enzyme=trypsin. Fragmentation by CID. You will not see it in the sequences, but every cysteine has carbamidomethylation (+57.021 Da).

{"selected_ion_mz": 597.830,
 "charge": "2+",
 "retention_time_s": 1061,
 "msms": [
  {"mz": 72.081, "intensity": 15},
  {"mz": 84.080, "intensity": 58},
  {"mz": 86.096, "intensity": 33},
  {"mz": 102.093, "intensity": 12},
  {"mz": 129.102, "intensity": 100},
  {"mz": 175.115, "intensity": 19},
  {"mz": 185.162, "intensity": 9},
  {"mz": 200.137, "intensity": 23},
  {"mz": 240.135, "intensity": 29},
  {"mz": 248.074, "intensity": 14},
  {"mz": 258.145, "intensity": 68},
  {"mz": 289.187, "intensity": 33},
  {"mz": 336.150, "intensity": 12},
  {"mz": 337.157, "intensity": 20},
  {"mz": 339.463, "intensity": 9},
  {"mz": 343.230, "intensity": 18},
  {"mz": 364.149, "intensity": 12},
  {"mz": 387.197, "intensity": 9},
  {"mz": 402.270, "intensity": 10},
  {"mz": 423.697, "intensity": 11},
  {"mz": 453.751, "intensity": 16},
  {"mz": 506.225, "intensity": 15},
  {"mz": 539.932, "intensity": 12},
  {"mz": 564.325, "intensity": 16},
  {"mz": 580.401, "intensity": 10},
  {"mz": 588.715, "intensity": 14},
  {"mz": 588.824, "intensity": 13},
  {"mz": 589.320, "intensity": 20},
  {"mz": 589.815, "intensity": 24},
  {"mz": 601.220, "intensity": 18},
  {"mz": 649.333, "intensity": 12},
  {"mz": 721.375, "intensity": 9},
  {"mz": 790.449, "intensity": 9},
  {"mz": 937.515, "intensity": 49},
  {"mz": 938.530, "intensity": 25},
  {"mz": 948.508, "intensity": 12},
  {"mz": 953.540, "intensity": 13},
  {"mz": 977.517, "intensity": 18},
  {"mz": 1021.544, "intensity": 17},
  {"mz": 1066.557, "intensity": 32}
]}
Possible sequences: {"KEFLMSGLAAK": "confident"}
Mods: none
Calculated monoisotopic mass: 1193.6478 Da
Cleavages seen: 7 of 10
Order not shown by the fragments: L4-M5, S6-G7, A10-K11
Fragment ions:
immonium K-NH3 84.080
immonium L/I 86.096
y1-H2O+ 129.102
b2-H2O+ 240.135
b2+ 258.145
y3+ 289.187
b3-H2O+ 387.197
y4+ 402.270
parent-H2O++ 588.824
parent-NH3++ 589.320
b5+ 649.333
y8+ 790.449
y9+ 937.515
b9+ 977.517
y10+ 1066.557